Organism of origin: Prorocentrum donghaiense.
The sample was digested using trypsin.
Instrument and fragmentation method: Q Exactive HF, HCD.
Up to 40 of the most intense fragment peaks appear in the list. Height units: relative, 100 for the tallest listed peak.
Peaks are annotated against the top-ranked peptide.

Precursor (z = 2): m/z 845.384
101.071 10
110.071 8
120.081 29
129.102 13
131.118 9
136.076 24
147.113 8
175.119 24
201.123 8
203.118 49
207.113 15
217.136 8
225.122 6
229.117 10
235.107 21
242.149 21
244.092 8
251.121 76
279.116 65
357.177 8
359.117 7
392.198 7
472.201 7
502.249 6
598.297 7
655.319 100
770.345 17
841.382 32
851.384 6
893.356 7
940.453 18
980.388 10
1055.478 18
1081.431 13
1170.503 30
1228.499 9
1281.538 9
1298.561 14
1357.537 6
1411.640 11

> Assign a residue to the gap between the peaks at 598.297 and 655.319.
Delta = 57.022; match: glycine (G) (residue mass 57.021).

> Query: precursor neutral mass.
Take the m/z, subtract 1.00728, multiply what remains by 2, and you get 1688.753 Da.

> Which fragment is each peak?
ion	m/z
imm(Q)	101.071
imm(F)	120.081
imm(Y)	136.076
y1	175.119
internal LQ	242.149
internal QD	244.092
a2	251.121
b2	279.116
internal LQD	357.177
internal QDD	359.117
b3	392.198
internal LQDD	472.201
b4-H2O	502.249
y4	598.297
y5	655.319
y6	770.345
y7	841.382
y8	940.453
y9	1055.478
y10	1170.503
y11-NH3	1281.538
y11	1298.561
y12	1411.640

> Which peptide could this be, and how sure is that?
FMLQDDVADGPYYR
Confidence: 0.99
Alternative assignments: nothing close

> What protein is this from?
ribulose-bisphosphate carboxylase (rbcL, U3NHZ5), residues 385 to 398; the same sequence is also encoded elsewhere (other genes: 28).